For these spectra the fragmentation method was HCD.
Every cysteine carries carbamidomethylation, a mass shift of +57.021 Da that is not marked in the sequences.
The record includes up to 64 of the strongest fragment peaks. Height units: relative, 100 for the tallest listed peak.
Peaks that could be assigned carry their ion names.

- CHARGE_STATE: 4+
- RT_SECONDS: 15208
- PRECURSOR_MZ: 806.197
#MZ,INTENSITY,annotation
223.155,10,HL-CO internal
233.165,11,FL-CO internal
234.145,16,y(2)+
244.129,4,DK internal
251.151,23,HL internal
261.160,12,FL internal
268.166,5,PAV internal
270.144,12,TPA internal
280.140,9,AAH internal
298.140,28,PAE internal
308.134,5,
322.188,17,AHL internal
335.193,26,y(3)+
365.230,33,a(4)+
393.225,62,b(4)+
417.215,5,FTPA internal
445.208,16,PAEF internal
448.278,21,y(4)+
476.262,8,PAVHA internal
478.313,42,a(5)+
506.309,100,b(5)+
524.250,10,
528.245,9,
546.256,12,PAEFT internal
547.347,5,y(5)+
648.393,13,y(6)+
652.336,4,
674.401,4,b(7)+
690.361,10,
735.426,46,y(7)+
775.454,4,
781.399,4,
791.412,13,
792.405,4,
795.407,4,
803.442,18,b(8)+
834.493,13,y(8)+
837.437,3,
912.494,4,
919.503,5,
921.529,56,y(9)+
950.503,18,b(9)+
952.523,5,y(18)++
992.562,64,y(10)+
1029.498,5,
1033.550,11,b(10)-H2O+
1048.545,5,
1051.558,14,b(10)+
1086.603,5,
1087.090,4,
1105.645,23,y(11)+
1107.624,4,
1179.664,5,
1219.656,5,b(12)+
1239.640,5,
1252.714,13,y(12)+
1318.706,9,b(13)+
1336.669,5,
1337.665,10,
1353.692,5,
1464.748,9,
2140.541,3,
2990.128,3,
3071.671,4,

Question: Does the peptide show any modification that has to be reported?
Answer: None to report.

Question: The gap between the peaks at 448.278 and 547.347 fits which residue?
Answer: A difference of 99.069 is observed; it matches valine (V), residue mass 99.068.

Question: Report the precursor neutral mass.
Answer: Using (m/z − 1.00728) × 4, the mass is 3220.759 Da.

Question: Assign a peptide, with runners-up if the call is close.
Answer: LAAHLPAEFTPAVHASLDKFLASVSTVLTSK (98%)

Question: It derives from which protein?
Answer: Hemoglobin subunit alpha (HBA1, P69905), residues 110 to 140.